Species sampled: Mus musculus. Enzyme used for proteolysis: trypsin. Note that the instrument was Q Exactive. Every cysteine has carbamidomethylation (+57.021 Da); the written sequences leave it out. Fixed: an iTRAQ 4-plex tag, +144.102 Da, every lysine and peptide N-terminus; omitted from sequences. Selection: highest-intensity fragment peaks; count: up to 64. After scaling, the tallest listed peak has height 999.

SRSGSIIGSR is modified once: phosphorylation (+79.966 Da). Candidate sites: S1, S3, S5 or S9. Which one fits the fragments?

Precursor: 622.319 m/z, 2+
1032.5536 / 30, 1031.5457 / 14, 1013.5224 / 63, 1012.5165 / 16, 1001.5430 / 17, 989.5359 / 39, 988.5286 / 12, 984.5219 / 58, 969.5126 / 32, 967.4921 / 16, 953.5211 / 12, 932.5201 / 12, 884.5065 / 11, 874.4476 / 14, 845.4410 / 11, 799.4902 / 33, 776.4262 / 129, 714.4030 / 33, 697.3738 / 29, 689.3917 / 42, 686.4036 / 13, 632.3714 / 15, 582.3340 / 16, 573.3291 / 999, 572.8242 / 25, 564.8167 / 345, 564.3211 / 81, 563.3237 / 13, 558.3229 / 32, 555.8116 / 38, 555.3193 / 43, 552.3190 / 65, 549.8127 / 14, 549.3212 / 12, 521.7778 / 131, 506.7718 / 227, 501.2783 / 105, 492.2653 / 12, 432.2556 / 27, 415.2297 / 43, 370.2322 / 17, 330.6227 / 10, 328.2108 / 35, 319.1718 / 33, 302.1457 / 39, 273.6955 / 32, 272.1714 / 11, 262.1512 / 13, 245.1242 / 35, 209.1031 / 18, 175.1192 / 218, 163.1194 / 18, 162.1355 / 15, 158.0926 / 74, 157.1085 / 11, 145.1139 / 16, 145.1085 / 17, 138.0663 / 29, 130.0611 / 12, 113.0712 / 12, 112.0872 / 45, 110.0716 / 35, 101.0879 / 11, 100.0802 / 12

S(ph)RSGSIIGSR, with S1 as the site. Looking at y8 at 776.4262 and y9 at 932.5201, the match is with S1, not with S3. The signal assigned to y6 at 632.3714, y7 at 689.3917 and y8 at 776.4262 is compatible with S1 and not with S5. ion(s): y3 at 319.1718, y7 at 689.3917 and y8 at 776.4262 | fits: S1 | does not fit: S9.

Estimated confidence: almost certain, 99%
Labelled peaks: prec-H3PO4^2 573.3291, y1 175.1192, y8 776.4262, y1-NH3 158.0926, imm R-NH3 112.0872, y4-NH3 415.2297, y7 689.3917, y3-NH3 302.1457, y2-NH3 245.1242, y3 319.1718, b6-H3PO4 714.4030, y4 432.2556, b2-H3PO4 370.2322, cleaved tag 145.1085, y6 632.3714, y2 262.1512, y9 932.5201, y1-H2O 157.1085, b8-H3PO4 884.5065